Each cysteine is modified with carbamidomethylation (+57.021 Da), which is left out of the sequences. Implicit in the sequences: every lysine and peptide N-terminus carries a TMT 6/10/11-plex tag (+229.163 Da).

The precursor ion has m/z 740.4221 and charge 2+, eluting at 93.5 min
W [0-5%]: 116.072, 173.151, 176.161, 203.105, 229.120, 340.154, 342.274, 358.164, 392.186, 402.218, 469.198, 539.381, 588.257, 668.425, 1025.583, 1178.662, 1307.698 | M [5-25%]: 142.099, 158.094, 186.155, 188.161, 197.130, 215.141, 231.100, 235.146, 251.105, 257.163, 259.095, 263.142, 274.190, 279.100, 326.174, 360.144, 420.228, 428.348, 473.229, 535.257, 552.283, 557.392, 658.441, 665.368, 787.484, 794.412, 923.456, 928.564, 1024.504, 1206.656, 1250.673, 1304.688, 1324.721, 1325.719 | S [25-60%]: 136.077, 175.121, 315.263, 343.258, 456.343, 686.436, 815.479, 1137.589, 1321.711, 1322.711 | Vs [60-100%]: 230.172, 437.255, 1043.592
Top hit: IITEEIDYVR [99%]
Modifications: only the fixed ones; Chemical formula: C64[13C]4H111N14[15N]O21; Matched intensity: 83%; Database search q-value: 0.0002; Protein: Peptidase M16 domain protein (Dhaf_3667, B8FQZ7); Protein positions: 13-22; Neutral mass: 1478.830 Da; Order not shown by the fragments: none
Labelled peaks: 136.08 -> Imm-Y, 158.09 -> y1-NH3, 175.12 -> y1, 197.13 -> int(IT-H2O), 203.11 -> int(TE-CO), 215.14 -> int(IT), 229.12 -> int(ID), 230.17 -> tag ion, 231.10 -> int(TE), 235.15 -> int(YV-CO), 251.11 -> int(DY-CO), 257.16 -> y2-NH3, 259.10 -> int(EE), 263.14 -> int(YV), 274.19 -> y2, 279.10 -> int(DY), 315.26 -> a1, 340.15 -> int(EID-H2O), 343.26 -> b1, 358.16 -> int(EID), 360.14 -> int(TEE), 392.19 -> int(IDY), 420.23 -> y3-NH3, 428.35 -> a2, 437.26 -> y3, 456.34 -> b2, 473.23 -> int(ITEE), 535.26 -> y4-NH3, 539.38 -> b3-H2O, 552.28 -> y4, 557.39 -> b3, 658.44 -> a4, 665.37 -> y5, 668.43 -> b4-H2O, 686.44 -> b4, 787.48 -> a5, 794.41 -> y6, 815.48 -> b5, 923.46 -> y7, 928.56 -> b6, 1024.50 -> y8, 1025.58 -> b7-H2O, 1043.59 -> b7, 1137.59 -> y9, 1178.66 -> a8, 1206.66 -> b8

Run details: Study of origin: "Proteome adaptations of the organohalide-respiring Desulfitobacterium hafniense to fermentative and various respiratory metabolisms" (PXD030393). The sample under study is from Desulfitobacterium hafniense DCB-2. Recorded for this sample: strain: DCB-2; material: cells; extract: OFF-Gel peptide fraction; fraction: 01. Proteins were proteolysed with trypsin. MS/MS on Orbitrap Fusion Lumos, fragmentation by HCD.